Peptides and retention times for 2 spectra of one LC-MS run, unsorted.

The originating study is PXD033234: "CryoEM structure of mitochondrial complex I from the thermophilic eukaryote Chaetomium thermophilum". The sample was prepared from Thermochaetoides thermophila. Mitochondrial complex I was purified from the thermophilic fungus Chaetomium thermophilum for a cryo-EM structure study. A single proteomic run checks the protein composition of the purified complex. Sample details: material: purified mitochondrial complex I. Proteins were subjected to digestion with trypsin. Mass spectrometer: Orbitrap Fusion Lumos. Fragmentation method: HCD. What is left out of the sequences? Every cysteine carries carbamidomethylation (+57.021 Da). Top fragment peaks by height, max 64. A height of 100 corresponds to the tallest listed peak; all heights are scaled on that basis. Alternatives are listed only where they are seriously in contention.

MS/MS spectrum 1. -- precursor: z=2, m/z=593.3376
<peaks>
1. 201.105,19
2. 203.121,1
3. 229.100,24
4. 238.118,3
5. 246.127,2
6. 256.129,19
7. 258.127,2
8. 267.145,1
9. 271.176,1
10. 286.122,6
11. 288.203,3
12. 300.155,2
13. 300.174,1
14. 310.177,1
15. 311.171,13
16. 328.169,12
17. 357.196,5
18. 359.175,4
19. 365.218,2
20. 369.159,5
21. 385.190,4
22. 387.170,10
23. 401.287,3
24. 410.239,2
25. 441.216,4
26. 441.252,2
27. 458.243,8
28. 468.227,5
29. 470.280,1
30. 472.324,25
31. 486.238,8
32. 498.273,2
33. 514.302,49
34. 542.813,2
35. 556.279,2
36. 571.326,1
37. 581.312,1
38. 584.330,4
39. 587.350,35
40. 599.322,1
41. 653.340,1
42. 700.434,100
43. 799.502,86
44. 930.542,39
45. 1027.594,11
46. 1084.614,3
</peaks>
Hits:
1. TGPMVLDALLR [0.99]
Fragment matches: 201.11 [int. PM-CO]; 229.10 [int. PM]; 238.12 [b3-H2O]; 256.13 [b3]; 271.18 [y2-NH3]; 286.12 [int. GPM]; 288.20 [y2]; 300.16 [int. LDA]; 328.17 [int. PMV]; 359.18 [a4]; 369.16 [b4-H2O]; 385.19 [int. GPMV]; 387.17 [b4]; 401.29 [y3]; 441.25 [int. PMVL]; 458.24 [a5]; 468.23 [b5-H2O]; 472.32 [y4]; 486.24 [b5]; 514.30 [y9²⁺]; 542.81 [y10²⁺]; 556.28 [int. PMVLD]; 571.33 [a6]; 581.31 [b6-H2O]; 584.33 [precursor-H2O²⁺]; 587.35 [y5]; 599.32 [b6]; 700.43 [y6]; 799.50 [y7]; 930.54 [y8]; 1027.59 [y9]; 1084.61 [y10]
Recorded at 48.2 min

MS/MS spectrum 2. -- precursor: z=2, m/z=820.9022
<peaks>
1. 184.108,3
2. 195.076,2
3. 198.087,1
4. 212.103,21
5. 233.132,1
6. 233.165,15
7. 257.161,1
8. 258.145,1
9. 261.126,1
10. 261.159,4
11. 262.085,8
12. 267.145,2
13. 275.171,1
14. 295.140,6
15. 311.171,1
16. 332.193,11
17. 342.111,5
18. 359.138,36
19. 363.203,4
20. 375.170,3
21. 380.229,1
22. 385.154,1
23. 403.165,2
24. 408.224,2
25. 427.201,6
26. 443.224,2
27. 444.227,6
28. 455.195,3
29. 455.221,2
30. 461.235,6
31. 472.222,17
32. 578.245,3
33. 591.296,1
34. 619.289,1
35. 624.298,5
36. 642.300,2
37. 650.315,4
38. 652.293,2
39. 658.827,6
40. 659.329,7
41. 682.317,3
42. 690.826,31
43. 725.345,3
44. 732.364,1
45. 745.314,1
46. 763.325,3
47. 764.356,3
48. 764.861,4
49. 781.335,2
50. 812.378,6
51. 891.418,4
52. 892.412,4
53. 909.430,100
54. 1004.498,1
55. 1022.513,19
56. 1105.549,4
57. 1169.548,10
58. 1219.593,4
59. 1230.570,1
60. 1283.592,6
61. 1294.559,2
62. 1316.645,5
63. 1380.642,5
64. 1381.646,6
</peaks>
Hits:
1. LFPNM(+15.99)LPSTYEGQK [0.99]
Fragment matches: 184.11 [int. PN-CO]; 212.10 [int. PN]; 233.13 [int. M(+15.99)L-CO]; 233.17 [a2]; 257.16 [y2-H2O]; 258.15 [y2-NH3]; 261.13 [int. M(+15.99)L]; 261.16 [b2]; 262.09 [int. NM(+15.99)]; 275.17 [y2]; 332.19 [y3]; 359.14 [int. PNM(+15.99)]; 375.17 [int. NM(+15.99)L]; 443.22 [y4-H2O]; 455.22 [y8²⁺]; 461.24 [y4]; 472.22 [int. PNM(+15.99)L]; 578.25 [int. PSTYE]; 591.30 [a5]; 619.29 [b5]; 624.30 [y5]; 642.30 [y11²⁺]; 658.83 [y12-CH4SO²⁺]; 659.33 [y12-CH4SO²⁺+i]; 682.32 [y12-NH3²⁺]; 690.83 [y12²⁺]; 725.35 [y6]; 732.36 [y13-CH4SO²⁺]; 764.36 [y13²⁺]; 764.86 [y13²⁺+i]; 812.38 [y7]; 891.42 [y8-H2O]; 909.43 [y8]; 1004.50 [y9-H2O]; 1022.51 [y9]; 1105.55 [y10-CH4SO]; 1169.55 [y10]; 1219.59 [y11-CH4SO]; 1283.59 [y11]; 1316.65 [y12-CH4SO]; 1380.64 [y12]; 1381.65 [y12+i]
Recorded at 37.1 min